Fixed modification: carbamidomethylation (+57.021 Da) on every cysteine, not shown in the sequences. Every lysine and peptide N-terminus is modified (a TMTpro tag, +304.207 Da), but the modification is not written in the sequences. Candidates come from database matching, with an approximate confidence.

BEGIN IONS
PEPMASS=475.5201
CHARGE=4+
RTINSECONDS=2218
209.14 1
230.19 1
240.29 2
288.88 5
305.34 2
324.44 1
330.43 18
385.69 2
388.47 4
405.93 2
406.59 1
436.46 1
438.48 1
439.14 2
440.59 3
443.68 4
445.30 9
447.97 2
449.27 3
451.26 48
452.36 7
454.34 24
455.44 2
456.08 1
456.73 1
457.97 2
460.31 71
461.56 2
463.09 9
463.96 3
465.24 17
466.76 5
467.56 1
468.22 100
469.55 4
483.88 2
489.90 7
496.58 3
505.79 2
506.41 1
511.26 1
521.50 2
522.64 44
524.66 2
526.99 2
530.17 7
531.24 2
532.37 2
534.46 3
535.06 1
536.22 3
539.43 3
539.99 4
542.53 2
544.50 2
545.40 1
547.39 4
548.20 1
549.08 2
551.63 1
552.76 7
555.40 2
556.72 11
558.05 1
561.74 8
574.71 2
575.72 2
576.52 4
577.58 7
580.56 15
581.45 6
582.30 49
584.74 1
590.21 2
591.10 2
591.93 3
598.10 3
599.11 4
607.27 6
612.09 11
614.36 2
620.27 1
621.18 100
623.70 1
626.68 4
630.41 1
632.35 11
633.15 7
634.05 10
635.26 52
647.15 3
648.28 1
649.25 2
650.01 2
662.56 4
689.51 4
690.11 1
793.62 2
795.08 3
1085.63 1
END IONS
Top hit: RDAVTYTEHAK (confidence 0.99)
Mods: only the fixed ones; Elemental formula: C71[13C]14H137N19[15N]4O25; Explained intensity: 41%; Bond coverage: 7 of 10; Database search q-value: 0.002; Neutral mass: 1898.051 Da
Annotated peaks: 451.26 = y1; 522.64 = y2; 330.43 = y3^2+; 445.30 = y5^2+; 577.58 = y7^2+; 662.56 = y9^2+; 576.52 = b2; 505.79 = b6^2+; 556.72 = b7^2+; 621.18 = b8^2+; 689.51 = b9^2+; 460.31 = b9^3+; 612.09 = b8-H2O^2+; 452.36 = y1 isotope

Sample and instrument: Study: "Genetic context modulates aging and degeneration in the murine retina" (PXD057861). Derived from Mus musculus. Experimental condition: material: retina; mixed conditions: nine mouse strains at 4, 12 and 18 months, both sexes, plus pooled carrier channel. The proteins were cleaved with trypsin. Instrument used: Orbitrap Eclipse. Fragmentation used: CID. Fragment tolerance: 0.5 m/z.